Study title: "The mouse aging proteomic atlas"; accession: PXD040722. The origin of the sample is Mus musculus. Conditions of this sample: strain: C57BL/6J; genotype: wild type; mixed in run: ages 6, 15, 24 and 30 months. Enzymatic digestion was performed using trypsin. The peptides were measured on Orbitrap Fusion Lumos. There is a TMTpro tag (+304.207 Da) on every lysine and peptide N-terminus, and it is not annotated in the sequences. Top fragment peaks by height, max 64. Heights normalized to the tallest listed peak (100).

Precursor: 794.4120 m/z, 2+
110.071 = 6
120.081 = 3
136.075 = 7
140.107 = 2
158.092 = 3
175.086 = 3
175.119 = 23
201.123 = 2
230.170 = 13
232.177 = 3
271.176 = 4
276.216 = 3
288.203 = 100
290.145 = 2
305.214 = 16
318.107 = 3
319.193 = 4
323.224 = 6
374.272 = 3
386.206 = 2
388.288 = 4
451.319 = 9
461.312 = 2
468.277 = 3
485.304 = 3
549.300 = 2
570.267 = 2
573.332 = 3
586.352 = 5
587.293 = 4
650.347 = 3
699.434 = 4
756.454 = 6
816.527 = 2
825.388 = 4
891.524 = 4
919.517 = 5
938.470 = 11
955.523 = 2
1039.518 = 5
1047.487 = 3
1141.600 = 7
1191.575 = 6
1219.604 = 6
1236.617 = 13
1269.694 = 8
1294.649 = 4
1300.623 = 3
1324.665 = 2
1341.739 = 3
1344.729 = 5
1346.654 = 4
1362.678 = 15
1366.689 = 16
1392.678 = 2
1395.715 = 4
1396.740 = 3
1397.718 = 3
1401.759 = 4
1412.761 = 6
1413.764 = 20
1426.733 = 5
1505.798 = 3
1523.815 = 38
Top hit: PM[Oxidation]TLGYW[Oxidation]DIR - toss-up; or P[Oxidation]MTLGYW[Oxidation]DIR - long shot
Neutral mass: 1586.809 Da
Assignments (best match): 136.075 (imm(Y)), 158.092 (y1-NH3), 175.119 (y1), 271.176 (y2-NH3), 288.203 (y2), 305.214 (cleaved tag), 374.272 (a1), 386.206 (y3-NH3), 485.304 (b2-CH4SO), 549.300 (b2), 586.352 (b3-CH4SO), 587.293 (y4-H2O), 650.347 (b3), 699.434 (b4-CH4SO), 756.454 (b5-CH4SO), 825.388 (y6), 919.517 (b6-CH4SO), 938.470 (y7), 1039.518 (y8), 1236.617 (b8-CH4SO), 1300.623 (b8)